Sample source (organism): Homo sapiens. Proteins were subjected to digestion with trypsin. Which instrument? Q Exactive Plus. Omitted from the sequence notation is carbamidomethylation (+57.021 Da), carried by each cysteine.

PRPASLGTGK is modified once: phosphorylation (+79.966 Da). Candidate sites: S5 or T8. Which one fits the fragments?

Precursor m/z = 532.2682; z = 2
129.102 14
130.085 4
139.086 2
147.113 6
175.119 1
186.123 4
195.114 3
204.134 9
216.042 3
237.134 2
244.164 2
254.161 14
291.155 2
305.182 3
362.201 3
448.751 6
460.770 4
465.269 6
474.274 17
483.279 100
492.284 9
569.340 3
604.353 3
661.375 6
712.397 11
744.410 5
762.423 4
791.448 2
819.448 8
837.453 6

y3 at 305.182 and y4 at 362.201 will fit S5 but will not fit T8. Site = S5; peptide = PRPAS(+79.97)LGTGK.

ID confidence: firm
Fragment annotation: y1-H2O 129.102, y1-NH3 130.085, y1 147.113, y2-H2O 186.123, y2 204.134, b2-NH3 237.134, b2 254.161, y3 305.182, y4 362.201, precursor-H3PO4²⁺ 483.279, b6-H3PO4 604.353, b7-H3PO4 661.375, y8-H3PO4 712.397, b8-H3PO4 762.423, b9-H3PO4 819.448